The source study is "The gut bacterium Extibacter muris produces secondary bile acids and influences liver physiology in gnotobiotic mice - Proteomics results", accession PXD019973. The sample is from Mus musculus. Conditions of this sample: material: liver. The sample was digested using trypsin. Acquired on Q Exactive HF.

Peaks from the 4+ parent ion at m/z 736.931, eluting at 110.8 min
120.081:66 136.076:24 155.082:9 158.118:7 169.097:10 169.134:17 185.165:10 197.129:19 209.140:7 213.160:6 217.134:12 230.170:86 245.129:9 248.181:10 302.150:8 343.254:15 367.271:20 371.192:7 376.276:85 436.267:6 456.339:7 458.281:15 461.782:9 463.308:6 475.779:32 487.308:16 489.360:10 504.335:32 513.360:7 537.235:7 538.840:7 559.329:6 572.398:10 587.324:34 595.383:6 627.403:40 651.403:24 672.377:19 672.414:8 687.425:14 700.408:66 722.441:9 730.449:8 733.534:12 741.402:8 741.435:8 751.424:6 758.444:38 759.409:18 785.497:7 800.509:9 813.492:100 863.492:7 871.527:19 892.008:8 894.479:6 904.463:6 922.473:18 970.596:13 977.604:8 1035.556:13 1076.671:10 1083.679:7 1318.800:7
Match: [+229.1629]-VEELLHVIGPFYEIVEDK[+229.1629]K[+229.1629]
Match confidence: 0.99
Chemical formula: C130[13C]12H225N26[15N]3O37; Calculated monoisotopic mass: 2943.6930 Da; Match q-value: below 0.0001; Source protein: Acyl-CoA-binding domain-containing protein 5 (Acbd5, Q5XG73); Organism: Mus musculus; Neutral mass: 2943.695 Da; Residues whose order the peaks leave open: V1-E2, V7-I8, P10-F11, E16-D17
Explained peaks: y(1) 376.276 | y(2) 733.534 | y(2)^2+ 367.271 | y(4) 977.604 | y(5) 1076.671 | y(5)^2+ 538.840 | y(6)^2+ 595.383 | y(7) 1318.800 | y(8)^2+ 741.435 | y(10)^2+ 863.492 | y(11)^2+ 892.008 | b(2) 458.281 | b(3) 587.324 | b(4) 700.408 | b(5) 813.492 | b(6)^2+ 475.779 | a(3) 559.329 | a(4) 672.414 | a(5) 785.497 | int GP 155.082 | int VI-CO 185.165 | int VI 213.160 | int PF-CO 217.134 | int PF 245.129 | int GPF 302.150 | int PFYE 537.235 | immonium F 120.081 | immonium Y 136.076 | tag ion 230.170
Further peaks fit a co-eluting peptide: [+229.1629]-LLGNMIVIVLGHHLGK[+229.1629]DFTPAAQAAFQK[+229.1629], 5+, precursor 736.23. Ions: b(2) 456.339 | y(2) 504.335 | b(3) 513.360 | b(4) 627.403 | y(3) 651.403 | y(4) 722.441 | b(5) 758.444 | b(6) 871.527 | b(7) 970.596 | b(8) 1083.679